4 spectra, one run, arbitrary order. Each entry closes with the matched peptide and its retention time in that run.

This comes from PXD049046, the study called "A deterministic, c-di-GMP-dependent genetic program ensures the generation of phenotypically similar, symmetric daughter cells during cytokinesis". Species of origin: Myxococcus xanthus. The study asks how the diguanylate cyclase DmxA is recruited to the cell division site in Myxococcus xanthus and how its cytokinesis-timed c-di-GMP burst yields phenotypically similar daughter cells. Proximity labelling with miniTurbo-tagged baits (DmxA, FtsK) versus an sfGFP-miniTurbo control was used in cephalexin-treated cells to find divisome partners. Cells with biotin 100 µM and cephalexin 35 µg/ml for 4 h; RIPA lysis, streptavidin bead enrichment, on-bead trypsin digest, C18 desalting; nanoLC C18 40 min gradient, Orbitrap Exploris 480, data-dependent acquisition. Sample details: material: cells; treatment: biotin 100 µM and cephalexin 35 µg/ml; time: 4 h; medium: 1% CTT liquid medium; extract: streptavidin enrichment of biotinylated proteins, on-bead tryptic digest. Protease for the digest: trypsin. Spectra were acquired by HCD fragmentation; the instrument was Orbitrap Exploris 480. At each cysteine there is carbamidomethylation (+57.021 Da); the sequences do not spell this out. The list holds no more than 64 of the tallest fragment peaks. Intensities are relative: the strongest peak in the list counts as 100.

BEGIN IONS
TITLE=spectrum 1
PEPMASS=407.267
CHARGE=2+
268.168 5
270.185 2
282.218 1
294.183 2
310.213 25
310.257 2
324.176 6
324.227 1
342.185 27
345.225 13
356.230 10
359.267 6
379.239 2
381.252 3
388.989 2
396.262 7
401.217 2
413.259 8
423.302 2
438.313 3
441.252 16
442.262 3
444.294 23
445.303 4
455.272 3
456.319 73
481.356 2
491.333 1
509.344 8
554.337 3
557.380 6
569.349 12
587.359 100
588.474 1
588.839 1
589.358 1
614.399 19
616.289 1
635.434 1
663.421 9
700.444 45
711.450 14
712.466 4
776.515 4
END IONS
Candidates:
#1 LLMPLVK [0.90]
Peak labels:
359.267: y3
456.319: y4
587.359: y5
294.183: y5²⁺
700.444: y6
455.272: b4
310.213: internal PLV
342.185: internal LMP
441.252: internal MPLV
Elution time: 25.5 minutes

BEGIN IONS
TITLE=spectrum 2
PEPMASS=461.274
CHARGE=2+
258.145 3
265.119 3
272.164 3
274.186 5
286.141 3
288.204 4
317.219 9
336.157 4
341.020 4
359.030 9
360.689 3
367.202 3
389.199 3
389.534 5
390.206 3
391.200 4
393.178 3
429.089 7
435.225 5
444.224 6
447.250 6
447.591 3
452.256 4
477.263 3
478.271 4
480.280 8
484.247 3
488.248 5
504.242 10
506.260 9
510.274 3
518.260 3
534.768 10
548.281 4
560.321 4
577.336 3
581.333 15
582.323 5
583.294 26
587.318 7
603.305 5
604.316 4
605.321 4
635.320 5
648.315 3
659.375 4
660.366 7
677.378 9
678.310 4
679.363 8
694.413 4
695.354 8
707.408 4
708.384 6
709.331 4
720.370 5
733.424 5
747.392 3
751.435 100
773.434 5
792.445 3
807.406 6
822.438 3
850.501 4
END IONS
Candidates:
#1 AVGLTYAVK [0.99]
Peak labels:
317.219: y3
480.280: y4
581.333: y5
694.413: y6
751.435: y7
850.501: y8
677.378: y6-NH3
733.424: y7-H2O
587.318: b6-H2O
336.157: internal TYA
435.225: internal GLTY
Likely interfering peptide: KDFSAEVVEEAR/3 at m/z 460.56, with b3 391.200, y4 504.242, y5 603.305, b6 678.310
Elution time: 17.2 minutes

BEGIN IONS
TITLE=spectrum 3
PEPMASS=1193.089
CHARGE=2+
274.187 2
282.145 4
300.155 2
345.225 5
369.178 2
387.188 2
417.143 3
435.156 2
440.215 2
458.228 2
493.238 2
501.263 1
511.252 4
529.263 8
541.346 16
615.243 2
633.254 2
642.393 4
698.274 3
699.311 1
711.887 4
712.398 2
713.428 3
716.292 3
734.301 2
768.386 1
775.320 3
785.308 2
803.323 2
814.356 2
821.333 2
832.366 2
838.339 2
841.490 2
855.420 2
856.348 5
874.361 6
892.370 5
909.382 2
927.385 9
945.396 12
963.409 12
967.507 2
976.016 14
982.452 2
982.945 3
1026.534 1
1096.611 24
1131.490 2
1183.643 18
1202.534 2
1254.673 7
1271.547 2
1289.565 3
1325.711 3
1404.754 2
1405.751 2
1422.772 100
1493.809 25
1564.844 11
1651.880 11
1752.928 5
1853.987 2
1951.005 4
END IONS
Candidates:
#1 MDSTPTTSAAPAASPASQATPVAVR [0.99]
Peak labels:
274.187: y2
345.225: y3
541.346: y5
642.393: y6
713.428: y7
841.490: y8
1096.611: y11
1183.643: y12
1254.673: y13
1325.711: y14
1422.772: y15
711.887: y15²⁺
1493.809: y16
1564.844: y17
1651.880: y18
1752.928: y19
1853.987: y20
1951.005: y21
976.016: y21²⁺
1026.534: y22²⁺
435.156: b4
633.254: b6
734.301: b7
821.333: b8
892.370: b9
963.409: b10
1131.490: b12
1202.534: b13
1289.565: b14
1404.754: y15-H2O
1405.751: y15-NH3
967.507: y21-NH3²⁺
417.143: b4-H2O
615.243: b6-H2O
716.292: b7-H2O
803.323: b8-H2O
874.361: b9-H2O
945.396: b10-H2O
1271.547: b14-H2O
282.145: internal TPT-H2O
300.155: internal TPT
387.188: internal STPT
458.228: internal PTTSA
529.263: internal PTTSAA
Elution time: 17.6 minutes

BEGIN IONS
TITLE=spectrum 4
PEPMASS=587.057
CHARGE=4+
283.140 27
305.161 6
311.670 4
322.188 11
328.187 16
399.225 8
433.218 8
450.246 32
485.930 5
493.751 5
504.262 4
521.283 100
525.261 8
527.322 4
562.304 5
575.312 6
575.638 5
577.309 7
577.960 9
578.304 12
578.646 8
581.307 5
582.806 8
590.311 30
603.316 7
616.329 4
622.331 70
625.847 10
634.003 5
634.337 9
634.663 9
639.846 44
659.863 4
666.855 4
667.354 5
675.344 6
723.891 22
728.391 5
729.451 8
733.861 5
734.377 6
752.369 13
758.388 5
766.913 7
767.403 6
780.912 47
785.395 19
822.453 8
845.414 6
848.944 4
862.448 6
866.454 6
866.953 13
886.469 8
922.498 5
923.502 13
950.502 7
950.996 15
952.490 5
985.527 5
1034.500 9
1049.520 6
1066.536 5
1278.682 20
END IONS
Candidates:
#1 VLDAKPFDVHGVPANYTAQFR [0.99]
Peak labels:
322.188: y2
450.246: y3
521.283: y4
622.331: y5
311.670: y5²⁺
785.395: y6
328.187: b3
399.225: b4
527.322: b5
886.469: b8
985.527: b9
590.311: b11²⁺
1278.682: b12
639.846: b12²⁺
723.891: b14²⁺
780.912: b15²⁺
862.448: b16²⁺
675.344: b19³⁺
305.161: y2-NH3
433.218: y3-NH3
504.262: y4-NH3
1049.520: y9-H2O
525.261: y9-H2O²⁺
581.307: b11-H2O²⁺
582.806: p-NH3⁴⁺
283.140: internal PAN
Elution time: 25.8 minutes